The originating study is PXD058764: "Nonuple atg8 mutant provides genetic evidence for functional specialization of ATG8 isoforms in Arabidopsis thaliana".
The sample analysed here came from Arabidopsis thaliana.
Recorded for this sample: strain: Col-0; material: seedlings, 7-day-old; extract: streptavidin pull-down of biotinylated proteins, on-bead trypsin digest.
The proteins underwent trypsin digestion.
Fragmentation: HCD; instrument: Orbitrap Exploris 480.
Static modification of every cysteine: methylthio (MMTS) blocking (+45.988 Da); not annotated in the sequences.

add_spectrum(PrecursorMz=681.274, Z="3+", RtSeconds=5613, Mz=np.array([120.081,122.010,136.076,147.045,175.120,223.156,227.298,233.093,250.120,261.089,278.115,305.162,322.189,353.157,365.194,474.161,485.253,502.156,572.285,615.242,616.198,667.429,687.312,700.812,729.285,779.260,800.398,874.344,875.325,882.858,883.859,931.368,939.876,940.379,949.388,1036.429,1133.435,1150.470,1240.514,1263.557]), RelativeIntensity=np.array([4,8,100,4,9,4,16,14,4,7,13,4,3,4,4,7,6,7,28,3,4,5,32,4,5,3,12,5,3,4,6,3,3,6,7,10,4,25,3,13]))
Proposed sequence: YNCTNHINSCIDSYFR (0.99)
Share of listed intensity explained: 80% | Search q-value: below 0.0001 | Species: Arabidopsis thaliana | Order taken from the database: C3-N5
Peak labels:
* 120.081 = imm. F
* 136.076 = imm. Y
* 175.120 = y1
* 250.120 = a2
* 261.089 = b2-NH3
* 278.115 = b2
* 305.162 = y2-NH3
* 322.189 = y2
* 353.157 = int TNH
* 365.194 = int NHI
* 485.253 = y3
* 502.156 = int CTNH
* 572.285 = y4
* 687.312 = y5
* 700.812 = y11++
* 779.260 = b6
* 800.398 = y6
* 874.344 = b7-H2O
* 875.325 = b7-NH3
* 882.858 = y14++
* 939.876 = y15++
* 940.379 = y15++ isotope
* 949.388 = y7
* 1036.429 = y8
* 1133.435 = y9-NH3
* 1150.470 = y9
* 1263.557 = y10